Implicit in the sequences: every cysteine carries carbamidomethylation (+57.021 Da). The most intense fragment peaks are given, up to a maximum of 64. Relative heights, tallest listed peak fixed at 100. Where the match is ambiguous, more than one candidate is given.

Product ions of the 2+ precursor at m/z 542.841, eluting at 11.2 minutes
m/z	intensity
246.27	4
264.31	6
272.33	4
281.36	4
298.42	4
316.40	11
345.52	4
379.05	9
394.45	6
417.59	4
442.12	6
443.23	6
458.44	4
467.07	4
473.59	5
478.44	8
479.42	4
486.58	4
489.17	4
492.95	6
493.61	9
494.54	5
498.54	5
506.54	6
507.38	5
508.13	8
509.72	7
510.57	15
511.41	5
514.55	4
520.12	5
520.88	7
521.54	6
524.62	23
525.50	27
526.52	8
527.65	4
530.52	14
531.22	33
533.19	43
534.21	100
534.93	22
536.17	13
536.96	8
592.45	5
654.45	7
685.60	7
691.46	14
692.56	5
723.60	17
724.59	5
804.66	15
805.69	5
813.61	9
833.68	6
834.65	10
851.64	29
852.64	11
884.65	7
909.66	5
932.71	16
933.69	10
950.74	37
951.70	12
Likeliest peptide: K[Label:13C(6)]VQTEVLQK[Label:13C(6)] (prob. 99%)
Modified residues: a heavy SILAC label on K1 and a heavy SILAC label on K9
Bond coverage: 7 of 8
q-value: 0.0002
Measured neutral mass: 1083.667 Da
Stretches of unproven order: T4-E5
Assignments:
264.31	y2-17
281.36	y2
394.45	y3
493.61	y4
534.21	parent-18^2+
592.45	b5
691.46	b6
692.56	b6 13C
723.60	y6
724.59	y6 13C
804.66	b7
805.69	b7 13C
833.68	y7-18
834.65	y7-17
851.64	y7
852.64	y7 13C
932.71	b8
950.74	y8
951.70	y8 13C

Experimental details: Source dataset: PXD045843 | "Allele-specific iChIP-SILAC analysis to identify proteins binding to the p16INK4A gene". The origin of the sample is Homo sapiens. The proteins underwent trypsin digestion. Acquisition details: instrument LTQ Orbitrap Velos, fragmentation CID. Fragment m/z values are accurate only to about 0.5.